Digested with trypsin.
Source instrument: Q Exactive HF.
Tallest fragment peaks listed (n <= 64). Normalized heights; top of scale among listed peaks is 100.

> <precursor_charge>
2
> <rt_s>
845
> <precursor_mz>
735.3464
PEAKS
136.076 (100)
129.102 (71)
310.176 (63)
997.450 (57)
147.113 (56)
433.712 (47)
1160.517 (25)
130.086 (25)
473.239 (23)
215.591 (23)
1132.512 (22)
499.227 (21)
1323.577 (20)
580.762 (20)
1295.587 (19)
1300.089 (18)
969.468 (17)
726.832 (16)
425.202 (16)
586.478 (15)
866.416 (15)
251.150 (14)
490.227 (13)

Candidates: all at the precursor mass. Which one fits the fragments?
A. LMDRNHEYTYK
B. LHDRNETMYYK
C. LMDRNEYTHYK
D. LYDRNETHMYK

The answer is B. Matched b and y ions by option: 5 for A, 11 for B, 5 for C and 5 for D.

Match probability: 98%
Interpreted peaks: 147.113 -> y1 | 310.176 -> y2 | 473.239 -> y3 | 251.150 -> b2 | 866.416 -> b7 | 433.712 -> b7++ | 997.450 -> b8 | 499.227 -> b8++ | 1160.517 -> b9 | 580.762 -> b9++ | 1323.577 -> b10 | 129.102 -> y1-H2O | 130.086 -> y1-NH3 | 490.227 -> b8-H2O++ | 1132.512 -> a9 | 1295.587 -> a10 | 726.832 -> prec-NH3++ | 136.076 -> immonium Y